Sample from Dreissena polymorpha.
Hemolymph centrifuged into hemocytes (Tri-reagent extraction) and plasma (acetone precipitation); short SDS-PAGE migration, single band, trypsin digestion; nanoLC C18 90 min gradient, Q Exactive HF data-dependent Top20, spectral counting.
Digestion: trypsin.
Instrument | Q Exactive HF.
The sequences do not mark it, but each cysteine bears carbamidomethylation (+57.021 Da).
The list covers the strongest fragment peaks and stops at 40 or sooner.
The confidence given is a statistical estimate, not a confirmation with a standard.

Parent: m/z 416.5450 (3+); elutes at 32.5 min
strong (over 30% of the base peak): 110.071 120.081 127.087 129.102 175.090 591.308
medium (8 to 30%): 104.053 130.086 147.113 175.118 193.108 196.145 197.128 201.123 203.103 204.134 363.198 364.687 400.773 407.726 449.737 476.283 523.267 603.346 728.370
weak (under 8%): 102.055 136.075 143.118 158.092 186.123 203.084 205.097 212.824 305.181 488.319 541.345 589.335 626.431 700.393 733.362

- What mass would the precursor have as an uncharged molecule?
  Using (m/z − 1.00728) × 3, the mass is 1246.613 Da.

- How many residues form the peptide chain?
  12 residues in total.

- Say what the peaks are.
  104.053 is Imm-M; 110.071 is Imm-H; 120.081 is Imm-F; 129.102 is y1-H2O; 130.086 is y1-NH3; 147.113 is y1; 175.090 is a2; 186.123 is y2-H2O; 203.084 is b2; 203.103 is internal TT; 204.134 is y2; 205.097 is internal FG; 305.181 is y3; 364.687 is y7²⁺; 449.737 is y9²⁺; 591.308 is y6; 728.370 is y7

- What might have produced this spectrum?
  AMFGLHGQTTGK [99%]

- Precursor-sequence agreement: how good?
  Calculated m/z 416.5449 implies an error of +0.3 ppm.

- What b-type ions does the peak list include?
  b2.

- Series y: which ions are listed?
  y1, y2, y3, y6, y7 and y9.